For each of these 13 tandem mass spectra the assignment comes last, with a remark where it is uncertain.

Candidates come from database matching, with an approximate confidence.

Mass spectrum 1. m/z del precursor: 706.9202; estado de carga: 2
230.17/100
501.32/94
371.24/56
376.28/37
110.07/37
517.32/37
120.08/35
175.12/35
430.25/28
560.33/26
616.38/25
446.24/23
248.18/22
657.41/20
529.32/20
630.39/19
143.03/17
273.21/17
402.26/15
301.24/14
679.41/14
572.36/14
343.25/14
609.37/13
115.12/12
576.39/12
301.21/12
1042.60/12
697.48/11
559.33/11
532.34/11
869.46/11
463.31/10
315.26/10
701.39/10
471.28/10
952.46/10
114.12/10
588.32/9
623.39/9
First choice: (tmt)-TGEAIIIDPVR 60%
Marked peaks: 175.12: y(1); 371.24: y(3); 588.32: b(4); 1042.60: b(8); 230.17: tag ion

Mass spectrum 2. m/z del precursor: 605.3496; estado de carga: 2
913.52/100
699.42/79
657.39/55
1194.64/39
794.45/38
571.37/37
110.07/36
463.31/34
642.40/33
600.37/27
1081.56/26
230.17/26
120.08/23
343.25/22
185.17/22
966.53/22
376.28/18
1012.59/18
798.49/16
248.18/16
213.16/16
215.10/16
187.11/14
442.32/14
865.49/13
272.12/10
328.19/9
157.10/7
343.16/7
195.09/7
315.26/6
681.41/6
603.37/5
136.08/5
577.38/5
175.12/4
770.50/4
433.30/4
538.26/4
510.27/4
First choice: unknown

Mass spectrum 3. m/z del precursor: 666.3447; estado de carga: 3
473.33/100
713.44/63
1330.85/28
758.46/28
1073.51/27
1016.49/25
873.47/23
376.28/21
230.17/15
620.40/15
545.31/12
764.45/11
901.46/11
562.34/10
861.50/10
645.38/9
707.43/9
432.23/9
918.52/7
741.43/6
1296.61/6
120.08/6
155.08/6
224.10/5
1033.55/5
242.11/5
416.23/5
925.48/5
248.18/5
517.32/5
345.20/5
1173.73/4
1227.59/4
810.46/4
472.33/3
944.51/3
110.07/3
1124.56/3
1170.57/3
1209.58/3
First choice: (tmt)-NSIM(ox)IC(cam)DGPGSFPK(tmt) 98%
Modified residues: a TMT 6/10/11-plex tag on the N-terminus, oxidation on M4, carbamidomethylation on C6 and a TMT 6/10/11-plex tag on K14
Error: -2.0 ppm
Residues the ladder does not order: N1-C6
Marked peaks: 376.28: y(1); 473.33: y(2); 620.40: y(3); 707.43: y(4); 764.45: y(5); 861.50: y(6); 918.52: y(7); 1033.55: y(8); 224.10: int(PGS-18); 242.11: int(PGS); 120.08: imm(F); 230.17: tag ion

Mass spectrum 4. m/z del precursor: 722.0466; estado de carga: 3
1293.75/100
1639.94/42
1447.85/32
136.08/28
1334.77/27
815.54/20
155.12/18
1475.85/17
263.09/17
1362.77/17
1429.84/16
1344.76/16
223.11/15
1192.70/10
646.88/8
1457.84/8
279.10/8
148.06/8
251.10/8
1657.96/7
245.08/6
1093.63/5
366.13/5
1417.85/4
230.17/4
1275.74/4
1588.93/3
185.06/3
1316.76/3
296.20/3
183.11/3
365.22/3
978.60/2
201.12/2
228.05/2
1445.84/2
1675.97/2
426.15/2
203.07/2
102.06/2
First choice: no peptide assigned

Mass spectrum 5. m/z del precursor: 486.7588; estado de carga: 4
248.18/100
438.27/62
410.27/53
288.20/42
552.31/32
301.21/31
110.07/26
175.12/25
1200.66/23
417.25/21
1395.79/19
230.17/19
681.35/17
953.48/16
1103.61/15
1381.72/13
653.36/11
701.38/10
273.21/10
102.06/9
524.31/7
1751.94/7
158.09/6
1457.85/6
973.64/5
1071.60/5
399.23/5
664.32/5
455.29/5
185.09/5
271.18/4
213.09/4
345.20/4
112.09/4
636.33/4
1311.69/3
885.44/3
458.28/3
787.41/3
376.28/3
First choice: no reliable match

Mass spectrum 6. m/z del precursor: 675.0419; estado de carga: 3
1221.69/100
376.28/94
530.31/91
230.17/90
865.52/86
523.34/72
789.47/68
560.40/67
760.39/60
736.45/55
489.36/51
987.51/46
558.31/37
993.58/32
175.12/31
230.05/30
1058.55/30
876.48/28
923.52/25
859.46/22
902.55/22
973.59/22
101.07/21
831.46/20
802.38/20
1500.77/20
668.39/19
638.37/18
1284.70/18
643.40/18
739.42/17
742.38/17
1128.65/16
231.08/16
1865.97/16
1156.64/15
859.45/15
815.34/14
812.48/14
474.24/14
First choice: not identified

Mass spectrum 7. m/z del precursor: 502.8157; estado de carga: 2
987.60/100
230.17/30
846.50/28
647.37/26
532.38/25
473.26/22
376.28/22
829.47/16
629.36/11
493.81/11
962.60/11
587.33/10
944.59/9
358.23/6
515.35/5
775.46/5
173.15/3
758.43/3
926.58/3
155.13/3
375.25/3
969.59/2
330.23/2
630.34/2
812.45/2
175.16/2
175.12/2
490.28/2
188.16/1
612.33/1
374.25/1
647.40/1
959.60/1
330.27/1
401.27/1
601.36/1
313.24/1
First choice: unknown

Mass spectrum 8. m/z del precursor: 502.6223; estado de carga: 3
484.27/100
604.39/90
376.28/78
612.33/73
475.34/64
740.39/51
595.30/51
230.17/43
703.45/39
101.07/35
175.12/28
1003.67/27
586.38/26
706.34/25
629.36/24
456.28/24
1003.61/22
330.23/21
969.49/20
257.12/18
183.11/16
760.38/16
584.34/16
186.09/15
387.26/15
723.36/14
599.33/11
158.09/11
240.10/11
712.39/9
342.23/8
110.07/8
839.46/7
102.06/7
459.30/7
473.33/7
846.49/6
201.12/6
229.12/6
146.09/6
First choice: no peptide assigned

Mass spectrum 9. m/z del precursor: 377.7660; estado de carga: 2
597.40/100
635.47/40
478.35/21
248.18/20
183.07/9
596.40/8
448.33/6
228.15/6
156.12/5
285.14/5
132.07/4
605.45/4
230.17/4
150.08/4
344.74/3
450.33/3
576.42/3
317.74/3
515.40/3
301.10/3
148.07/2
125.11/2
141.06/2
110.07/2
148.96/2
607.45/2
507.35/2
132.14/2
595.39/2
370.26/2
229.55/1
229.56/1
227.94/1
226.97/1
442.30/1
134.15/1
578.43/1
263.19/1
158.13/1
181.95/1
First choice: unknown

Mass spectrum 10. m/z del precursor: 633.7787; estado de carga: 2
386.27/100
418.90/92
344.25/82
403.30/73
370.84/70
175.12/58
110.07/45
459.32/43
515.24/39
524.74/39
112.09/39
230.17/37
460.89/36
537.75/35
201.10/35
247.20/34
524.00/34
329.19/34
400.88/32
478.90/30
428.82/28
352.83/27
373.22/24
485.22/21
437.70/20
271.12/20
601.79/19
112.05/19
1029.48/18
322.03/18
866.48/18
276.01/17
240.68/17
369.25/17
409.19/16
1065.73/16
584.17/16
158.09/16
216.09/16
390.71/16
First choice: unassigned

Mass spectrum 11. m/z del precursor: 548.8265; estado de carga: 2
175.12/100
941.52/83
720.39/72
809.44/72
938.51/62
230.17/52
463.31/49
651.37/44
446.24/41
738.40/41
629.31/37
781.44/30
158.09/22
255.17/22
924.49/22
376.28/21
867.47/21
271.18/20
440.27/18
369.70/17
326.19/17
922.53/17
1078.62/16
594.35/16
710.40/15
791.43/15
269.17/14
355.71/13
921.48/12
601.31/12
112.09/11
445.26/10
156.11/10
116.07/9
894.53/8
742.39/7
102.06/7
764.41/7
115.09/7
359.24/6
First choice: unidentified

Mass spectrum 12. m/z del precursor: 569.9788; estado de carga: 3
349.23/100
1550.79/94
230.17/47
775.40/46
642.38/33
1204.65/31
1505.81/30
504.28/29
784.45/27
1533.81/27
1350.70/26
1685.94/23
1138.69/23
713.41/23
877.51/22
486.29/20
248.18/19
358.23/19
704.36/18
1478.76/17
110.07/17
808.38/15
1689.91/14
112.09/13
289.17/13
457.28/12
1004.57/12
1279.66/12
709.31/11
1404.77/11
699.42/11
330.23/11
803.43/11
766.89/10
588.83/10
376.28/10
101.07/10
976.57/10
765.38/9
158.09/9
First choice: none found

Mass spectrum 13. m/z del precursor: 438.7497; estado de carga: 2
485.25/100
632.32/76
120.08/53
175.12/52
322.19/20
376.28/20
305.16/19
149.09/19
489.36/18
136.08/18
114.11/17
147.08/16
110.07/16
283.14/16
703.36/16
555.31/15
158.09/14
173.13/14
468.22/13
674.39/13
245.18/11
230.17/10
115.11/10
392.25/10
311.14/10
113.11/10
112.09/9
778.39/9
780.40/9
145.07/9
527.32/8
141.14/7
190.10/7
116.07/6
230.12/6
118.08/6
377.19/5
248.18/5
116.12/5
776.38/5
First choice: no reliable match

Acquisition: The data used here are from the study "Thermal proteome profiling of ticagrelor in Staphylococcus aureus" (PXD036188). The analysed material came from Staphylococcus aureus. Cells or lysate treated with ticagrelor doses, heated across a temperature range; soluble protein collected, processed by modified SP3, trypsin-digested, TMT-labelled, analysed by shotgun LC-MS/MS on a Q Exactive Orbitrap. The proteins underwent trypsin digestion. MS used: Q Exactive.